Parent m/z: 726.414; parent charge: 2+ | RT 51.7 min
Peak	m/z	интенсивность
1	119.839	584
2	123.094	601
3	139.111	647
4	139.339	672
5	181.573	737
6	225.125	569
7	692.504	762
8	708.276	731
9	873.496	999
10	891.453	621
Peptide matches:
  VKDHVAEALQTLK 60%
  another sequence or form 40%
Ion assignments: y8 873.50

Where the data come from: Species in the dataset: Escherichia coli and Bacillus subtilis subsp. subtilis 6051-HGW. Experimental condition: strain: ATCC 6051; material: cells; medium: Bacillus minimal medium with glucose; treatment: glucose-2-13C labeling; dose: 0% 13C2 glucose (natural abundance). enzyme=trypsin. Instrument used: Q Exactive Plus. Fragmentation used: HCD.